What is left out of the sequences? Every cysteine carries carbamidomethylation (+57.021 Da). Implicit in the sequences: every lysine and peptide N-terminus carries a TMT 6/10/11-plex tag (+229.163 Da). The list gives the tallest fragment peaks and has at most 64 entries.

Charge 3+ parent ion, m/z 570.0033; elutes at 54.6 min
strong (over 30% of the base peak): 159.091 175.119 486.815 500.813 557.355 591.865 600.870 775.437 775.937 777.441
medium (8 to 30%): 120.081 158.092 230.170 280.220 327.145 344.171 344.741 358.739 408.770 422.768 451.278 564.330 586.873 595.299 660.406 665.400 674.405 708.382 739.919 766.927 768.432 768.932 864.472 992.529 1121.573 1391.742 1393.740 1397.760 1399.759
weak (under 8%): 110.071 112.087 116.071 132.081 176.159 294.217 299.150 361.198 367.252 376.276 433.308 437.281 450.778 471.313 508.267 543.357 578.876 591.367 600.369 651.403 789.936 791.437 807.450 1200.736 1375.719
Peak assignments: 175.119: y1, 361.198: y2, 508.267: y3, 595.299: y4, 708.382: y5, 807.450: y6, 864.472: y7, 992.529: y8, 1121.573: y9, 294.217: b1 2+, 358.739: b2 2+, 422.768: b3 2+, 451.278: b4 2+, 500.813: b5 2+, 557.355: b6 2+, 1200.736: b7, 600.870: b7 2+, 674.405: b8 2+, 158.092: y1-NH3, 344.171: y2-NH3, 591.865: b7-H2O 2+, 665.400: b8-H2O 2+, 564.330: prec-NH3 3+, 112.087: imm(R-NH3), 120.081: imm(F), 159.091: imm(W), 230.170: cleaved tag
Top hit: KEQGVLSFWR (99%)
PTMs: only the fixed ones
Formula: C74[13C]8H128N18[15N]2O19
Theoretical neutral mass: 1706.9874 Da
Precursor mass error: +0.4 ppm
Matched intensity: 53%
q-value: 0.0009
Protein's organism: Mus musculus
Precursor neutral mass: 1706.988 Da
Residues whose order the peaks leave open: none

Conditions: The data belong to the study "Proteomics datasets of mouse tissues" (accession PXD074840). The sample is from Mus musculus. Digestion of the proteins employed trypsin. Which instrument and fragmentation? Orbitrap Exploris 240 and HCD.